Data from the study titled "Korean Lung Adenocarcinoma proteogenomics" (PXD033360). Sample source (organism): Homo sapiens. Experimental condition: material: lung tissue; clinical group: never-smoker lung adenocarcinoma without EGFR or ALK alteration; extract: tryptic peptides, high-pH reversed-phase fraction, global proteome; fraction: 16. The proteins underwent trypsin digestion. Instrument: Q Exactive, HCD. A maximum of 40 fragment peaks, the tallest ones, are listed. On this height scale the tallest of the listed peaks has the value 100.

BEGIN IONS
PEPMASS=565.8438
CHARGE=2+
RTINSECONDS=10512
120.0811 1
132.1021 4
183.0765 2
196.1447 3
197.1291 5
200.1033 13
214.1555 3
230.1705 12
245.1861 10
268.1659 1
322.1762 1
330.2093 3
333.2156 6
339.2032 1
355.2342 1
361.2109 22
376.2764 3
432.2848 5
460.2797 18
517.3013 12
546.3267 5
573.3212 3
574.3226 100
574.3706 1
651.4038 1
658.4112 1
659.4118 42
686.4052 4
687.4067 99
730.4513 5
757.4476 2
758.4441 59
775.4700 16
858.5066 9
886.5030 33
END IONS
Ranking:
1) [TMT6plex]-MVGGIAQII, probability 0.99
Molecular formula: C48[13C]4H92N11[15N]O13S
Calculated monoisotopic mass: 1129.6732 Da
Matched intensity: 90%
Backbone bonds with an ion: 8 of 8
Observed mass: 1129.673 Da
Cleavage: one end was not made by the enzyme
Peak identities: 574.3226 (b4), 687.4067 (b5), 758.4441 (b6), 659.4118 (a5), 886.5030 (b7), 361.2109 (b1), 460.2797 (b2), 200.1033 (internal AQ), 517.3013 (b3), 230.1705 (intact tag), 245.1861 (y2), 858.5066 (a7), 333.2156 (a1), 546.3267 (a4), 432.2848 (a2), 730.4513 (a6), 132.1021 (y1), 355.2342 (y3-H2O)